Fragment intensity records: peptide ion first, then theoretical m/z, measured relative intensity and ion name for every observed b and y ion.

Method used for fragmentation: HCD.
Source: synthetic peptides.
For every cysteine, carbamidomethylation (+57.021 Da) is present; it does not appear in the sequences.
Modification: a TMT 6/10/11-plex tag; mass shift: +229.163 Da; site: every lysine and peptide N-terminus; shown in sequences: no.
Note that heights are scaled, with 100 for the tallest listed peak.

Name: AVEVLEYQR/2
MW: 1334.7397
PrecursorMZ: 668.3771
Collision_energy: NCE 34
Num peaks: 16
175.119 100 y1
301.207 90 b1
303.178 12 y2
400.276 46 b2
466.241 82 y3
529.318 71 b3
595.283 10 y4
628.387 77 b4
708.367 14 y5
741.471 49 b5
807.436 24 y6
870.513 71 b6
936.479 19 y7
1033.577 13 b7
1035.547 25 y8
1161.635 10 b8

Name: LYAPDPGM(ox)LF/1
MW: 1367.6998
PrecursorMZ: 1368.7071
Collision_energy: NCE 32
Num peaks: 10
343.254 19 b1
506.318 35 b2
577.355 51 b3
580.280 14 y5
789.434 100 b5
792.360 10 y7
863.397 4 y8
943.509 6 b7
1090.544 4 b8
1203.628 2 b9

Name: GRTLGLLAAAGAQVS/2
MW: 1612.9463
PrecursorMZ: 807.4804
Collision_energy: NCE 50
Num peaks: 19
106.050 10 y1
205.118 4 y2
287.192 7 b1
443.293 11 b2
470.811 84 b7++
506.329 100 b8++
541.848 51 b9++
544.340 2 b3
577.366 13 b10++
605.877 10 b11++
641.396 5 b12++
657.424 3 b4
714.446 16 b5
827.530 22 b6
940.614 13 b7
1011.651 10 b8
1082.688 3 b9
1153.725 1 b10
1210.747 3 b11

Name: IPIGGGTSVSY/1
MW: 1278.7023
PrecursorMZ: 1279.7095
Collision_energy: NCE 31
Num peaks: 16
269.113 2 y2
343.254 100 b1
368.182 1 y3
440.307 12 b2
553.391 32 b3
610.413 13 b4
667.434 10 b5
670.304 2 y7
724.456 9 b6
727.326 7 y8
825.503 14 b7
840.410 2 y9
912.535 32 b8
937.463 79 y10
1011.604 25 b9
1098.636 14 b10

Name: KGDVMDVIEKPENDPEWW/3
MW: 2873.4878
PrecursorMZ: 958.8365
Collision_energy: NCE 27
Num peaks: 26
205.097 5 y1
380.242 15 b3++
391.176 20 y2
429.776 2 b4++
495.296 4 b5++
552.810 26 b6++
602.344 22 b7++
617.272 24 y4
658.886 20 b8++
723.407 16 b9++
732.299 2 y5
759.477 3 b3
846.342 1 y6
902.036 100 b10++
1015.084 6 b12++
1072.105 8 b13++
1072.437 21 y8
1104.612 3 b6
1129.619 48 b14++
1203.681 2 b7
1242.667 45 b16++
1316.765 2 b8
1335.706 5 b17++
1429.695 2 y9
1445.807 2 b9
1558.738 2 y10

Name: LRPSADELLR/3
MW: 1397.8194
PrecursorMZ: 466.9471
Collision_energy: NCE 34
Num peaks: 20
175.119 67 y1
250.181 26 b2++
288.203 9 y2
342.224 2 b4++
343.254 8 b1
401.287 24 y3
435.256 75 b6++
450.743 6 y8++
499.355 4 b2
499.777 100 b7++
528.793 4 y9++
530.330 43 y4
556.319 73 b8++
612.861 26 b9++
645.357 31 y5
716.394 21 y6
803.426 16 y7
900.479 27 y8
998.547 15 b7
1111.631 9 b8

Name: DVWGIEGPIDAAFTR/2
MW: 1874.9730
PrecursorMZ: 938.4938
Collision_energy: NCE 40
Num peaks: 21
175.119 24 y1
276.167 6 y2
345.197 100 b1
397.214 5 y7++
423.235 4 y3
444.266 37 b2
494.272 4 y4
565.309 77 y5
630.345 16 b3
680.336 5 y6
687.366 43 b4
800.450 17 b5
890.473 4 y8
947.495 22 y9
986.514 14 b7
1076.537 7 y10
1189.621 3 y11
1246.643 11 y12
1311.678 3 b10
1432.722 7 y13
1531.790 5 y14